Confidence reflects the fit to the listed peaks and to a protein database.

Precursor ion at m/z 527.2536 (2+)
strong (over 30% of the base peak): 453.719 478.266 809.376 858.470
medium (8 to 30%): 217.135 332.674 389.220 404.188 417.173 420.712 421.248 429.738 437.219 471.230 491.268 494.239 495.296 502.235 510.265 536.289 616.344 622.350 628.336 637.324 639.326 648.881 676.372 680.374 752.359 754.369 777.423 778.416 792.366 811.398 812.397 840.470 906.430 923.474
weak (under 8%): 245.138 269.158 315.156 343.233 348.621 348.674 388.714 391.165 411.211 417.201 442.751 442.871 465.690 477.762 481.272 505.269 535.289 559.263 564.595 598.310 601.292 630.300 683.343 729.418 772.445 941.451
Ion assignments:
- y8++, 453.719
- y7, 809.376
- y6, 752.359
- y5, 637.324
- y8, 906.430
- b4, 417.173
- y4, 536.289
- y3, 437.219
- a2, 217.135
- y7-NH3, 792.366
First choice: FPGDTVFDR
Confidence: 99%
Formula: C48H68N12O15; Calculated monoisotopic mass: 1052.4927 Da; Bond coverage: 6 of 8; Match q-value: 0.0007; Precursor neutral mass: 1052.493 Da; Order not fixed by the main ion series: F7-R9

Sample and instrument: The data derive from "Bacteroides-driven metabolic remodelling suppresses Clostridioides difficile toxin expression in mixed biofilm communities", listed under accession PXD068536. Source species: Phocaeicola dorei CL02T00C15. Conditions of this sample: strain: CL02T00C15; medium: SAB+ broth. Protease: trypsin. Note that the instrument was timsTOF Pro.